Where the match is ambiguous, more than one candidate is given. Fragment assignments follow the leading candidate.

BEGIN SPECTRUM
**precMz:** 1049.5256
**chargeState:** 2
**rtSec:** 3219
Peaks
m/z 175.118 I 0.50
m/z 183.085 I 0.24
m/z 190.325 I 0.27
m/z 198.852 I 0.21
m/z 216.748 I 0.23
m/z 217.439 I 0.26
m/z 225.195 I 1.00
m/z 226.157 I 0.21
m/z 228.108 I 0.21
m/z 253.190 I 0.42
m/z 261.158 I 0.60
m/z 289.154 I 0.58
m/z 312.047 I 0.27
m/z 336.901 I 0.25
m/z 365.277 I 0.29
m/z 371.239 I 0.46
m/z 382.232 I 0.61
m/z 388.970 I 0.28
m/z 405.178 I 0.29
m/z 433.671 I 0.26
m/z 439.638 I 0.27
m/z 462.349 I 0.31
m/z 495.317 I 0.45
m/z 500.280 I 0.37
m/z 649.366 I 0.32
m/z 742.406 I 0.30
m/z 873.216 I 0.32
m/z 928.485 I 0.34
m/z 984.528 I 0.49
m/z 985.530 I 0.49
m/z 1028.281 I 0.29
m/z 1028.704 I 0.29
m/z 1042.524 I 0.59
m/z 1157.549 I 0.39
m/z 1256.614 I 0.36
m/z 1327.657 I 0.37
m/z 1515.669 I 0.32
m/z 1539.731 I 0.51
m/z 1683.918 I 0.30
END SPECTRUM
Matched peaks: 175.118 y1; 371.239 y3; 500.280 y4; 742.406 y6; 928.485 y7; 1042.524 y8; 1157.549 y9; 1256.614 y10; 1327.657 y11; 253.190 b2; 382.232 b3; 495.317 b4; 1539.731 y13-CH4SO; 225.195 a2
Peptide call: [Delta:H(2)C(2)]-IIELM[Oxidation]EAVDNWIEEPVR, probability 85%
Mods: an acetaldehyde adduct on the N-terminus and oxidation on M5
Calculated monoisotopic mass: 2097.0452 Da
Precursor error: -4.1 ppm
Protein: Elongation factor Tu (tuf, A5FIJ9)
Residues: 189-205
Protein's organism: Flavobacterium johnsoniae
Measured neutral mass: 2097.037 Da

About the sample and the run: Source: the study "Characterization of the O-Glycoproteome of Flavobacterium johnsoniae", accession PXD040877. Source species: Flavobacterium johnsoniae UW101. Experimental condition: strain: UW101; material: soluble fraction; extract: SDS-PAGE gel bands, trypsin digest. The digesting enzyme was trypsin. Acquired on Orbitrap Fusion Lumos.